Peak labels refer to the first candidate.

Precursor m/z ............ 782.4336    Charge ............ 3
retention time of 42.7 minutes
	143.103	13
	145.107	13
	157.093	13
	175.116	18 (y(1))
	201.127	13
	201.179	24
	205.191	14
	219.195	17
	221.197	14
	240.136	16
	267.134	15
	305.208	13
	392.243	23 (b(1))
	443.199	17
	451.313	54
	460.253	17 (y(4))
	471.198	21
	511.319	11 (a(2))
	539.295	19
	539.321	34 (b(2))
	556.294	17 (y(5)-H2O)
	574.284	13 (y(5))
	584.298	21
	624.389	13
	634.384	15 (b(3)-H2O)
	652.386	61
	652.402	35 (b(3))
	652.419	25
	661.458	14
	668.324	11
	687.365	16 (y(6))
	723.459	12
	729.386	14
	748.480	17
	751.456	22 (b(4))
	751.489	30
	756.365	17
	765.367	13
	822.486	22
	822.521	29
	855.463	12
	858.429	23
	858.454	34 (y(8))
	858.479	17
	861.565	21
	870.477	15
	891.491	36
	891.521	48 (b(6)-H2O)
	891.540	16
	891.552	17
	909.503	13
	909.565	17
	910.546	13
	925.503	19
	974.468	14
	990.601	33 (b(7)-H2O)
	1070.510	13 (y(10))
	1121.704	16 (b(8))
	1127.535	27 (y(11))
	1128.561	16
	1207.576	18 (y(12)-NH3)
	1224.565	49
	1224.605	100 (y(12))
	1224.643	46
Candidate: [+304.2054]-SFLVASVLPGPDGNINSPTR (secure)
Precursor error: +4.1 ppm; Intensity explained: 36%; Bonds covered: 12 of 19; Source protein: Pogo transposable element derived with ZNF domain (WNK2, A0ABI8ADR8); Residues: 1870-1889; Species: Felis catus; Order not fixed by the main ion series: A5-L8, P11-D12, G13-N14, S17-T19

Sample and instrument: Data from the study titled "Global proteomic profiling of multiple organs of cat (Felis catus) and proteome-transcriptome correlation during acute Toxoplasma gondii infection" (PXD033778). This one is from Felis catus. Experimental condition: time: 7 days post-infection. The protease here was trypsin. Which instrument? TripleTOF 5600.